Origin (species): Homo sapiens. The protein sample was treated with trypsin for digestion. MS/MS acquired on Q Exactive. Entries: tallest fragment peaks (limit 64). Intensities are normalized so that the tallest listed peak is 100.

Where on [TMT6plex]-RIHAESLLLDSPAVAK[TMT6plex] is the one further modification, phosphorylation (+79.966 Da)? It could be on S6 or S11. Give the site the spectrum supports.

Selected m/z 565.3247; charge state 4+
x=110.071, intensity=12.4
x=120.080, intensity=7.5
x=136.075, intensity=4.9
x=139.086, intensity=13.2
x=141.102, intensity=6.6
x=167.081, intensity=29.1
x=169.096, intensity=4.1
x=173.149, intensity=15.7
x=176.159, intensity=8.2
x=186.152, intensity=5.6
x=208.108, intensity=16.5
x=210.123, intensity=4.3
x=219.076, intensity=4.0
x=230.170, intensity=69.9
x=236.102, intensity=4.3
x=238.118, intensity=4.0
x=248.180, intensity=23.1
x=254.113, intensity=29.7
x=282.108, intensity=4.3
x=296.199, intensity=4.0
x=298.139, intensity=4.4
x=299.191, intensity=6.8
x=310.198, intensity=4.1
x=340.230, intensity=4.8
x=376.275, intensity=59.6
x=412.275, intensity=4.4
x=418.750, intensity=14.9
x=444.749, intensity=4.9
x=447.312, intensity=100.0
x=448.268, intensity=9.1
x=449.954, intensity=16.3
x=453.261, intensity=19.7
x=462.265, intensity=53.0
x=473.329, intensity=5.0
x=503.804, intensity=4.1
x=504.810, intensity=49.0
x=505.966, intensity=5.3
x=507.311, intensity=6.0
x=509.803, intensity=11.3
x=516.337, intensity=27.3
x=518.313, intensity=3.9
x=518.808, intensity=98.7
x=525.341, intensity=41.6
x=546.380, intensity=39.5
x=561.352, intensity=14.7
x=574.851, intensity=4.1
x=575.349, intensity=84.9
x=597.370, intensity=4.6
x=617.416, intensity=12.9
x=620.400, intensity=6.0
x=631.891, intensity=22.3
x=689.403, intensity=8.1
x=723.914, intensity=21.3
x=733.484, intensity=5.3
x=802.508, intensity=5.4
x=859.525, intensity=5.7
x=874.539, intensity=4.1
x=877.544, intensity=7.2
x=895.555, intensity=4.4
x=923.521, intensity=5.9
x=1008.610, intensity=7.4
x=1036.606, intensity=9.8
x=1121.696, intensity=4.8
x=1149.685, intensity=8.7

The modified residue is S11: [TMT6plex]-RIHAESLLLDS[Phospho]PAVAK[TMT6plex]. Putting the modification on S11 matches b6++ at 462.265, b7++ at 518.808 and b8++ at 575.349; putting it on S6 does not.

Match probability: 99%
Assigned peaks: 376.28 y1, 447.31 y2, 546.38 y3, 617.42 y4, 418.75 b5++, 923.52 b6, 462.27 b6++, 1036.61 b7, 518.81 b7++, 1149.69 b8, 575.35 b8++, 631.89 b9++, 689.40 b10++, 310.20 b3-NH3++, 453.26 b6-H2O++, 509.80 b7-H2O++, 723.91 b11-H3PO4++, 1008.61 a7, 1121.70 a8, 141.10 internal-PA-CO, 169.10 internal-PA, 110.07 immonium H, 230.17 whole tag